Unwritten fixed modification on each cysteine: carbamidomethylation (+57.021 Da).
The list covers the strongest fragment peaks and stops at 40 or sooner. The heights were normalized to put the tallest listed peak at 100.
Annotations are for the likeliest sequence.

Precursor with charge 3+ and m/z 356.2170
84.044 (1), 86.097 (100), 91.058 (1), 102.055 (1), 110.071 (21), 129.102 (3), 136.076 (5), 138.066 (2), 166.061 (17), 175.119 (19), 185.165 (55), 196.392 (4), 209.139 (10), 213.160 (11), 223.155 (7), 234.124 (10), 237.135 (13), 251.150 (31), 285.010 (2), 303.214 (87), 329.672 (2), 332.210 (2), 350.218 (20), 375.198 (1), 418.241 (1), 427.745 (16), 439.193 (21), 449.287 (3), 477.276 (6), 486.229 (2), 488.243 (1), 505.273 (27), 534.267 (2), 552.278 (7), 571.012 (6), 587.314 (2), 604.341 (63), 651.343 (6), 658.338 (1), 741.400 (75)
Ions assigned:
y1 175.119
y2 303.214
y3 418.241
y4 505.273
y5 604.341
y6 741.400
y7^2+ 427.745
y8^2+ 477.276
b2 213.160
y4-NH3 488.243
y5-NH3 587.314
a2 185.165
int HV-CO 209.139
int IH-CO 223.155
int HV 237.135
int IH 251.150
int VIH 350.218
int HVSD 439.193
int VIHV 449.287
immonium L/I 86.097
immonium H 110.071
Suggested sequence: LVIHVSDKR
Match confidence: very high, 99%
Formula: C47H83N15O13; Theoretical neutral mass: 1065.6295 Da; Mass error: -0.3 ppm; Cleavages seen: 8 of 8; From protein: Enoyl reductase (ER) domain-containing protein (SMACR_05628, A0A8S8ZIR0); Organism: Sordaria macrospora; Order not fixed by the main ion series: none

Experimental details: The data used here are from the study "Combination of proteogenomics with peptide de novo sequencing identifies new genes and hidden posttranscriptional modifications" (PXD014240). Species: Sordaria macrospora. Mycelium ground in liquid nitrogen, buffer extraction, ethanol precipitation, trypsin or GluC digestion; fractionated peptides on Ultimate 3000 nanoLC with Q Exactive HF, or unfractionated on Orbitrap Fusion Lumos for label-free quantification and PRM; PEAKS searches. Conditions of this sample: strain: R19027 (wild type); genotype: wild type; genome: PRJNA391581; material: mycelium; time: 7 days; medium: BMM liquid medium; method: trypsin digestion, pH 8. The peptides result from digestion with trypsin.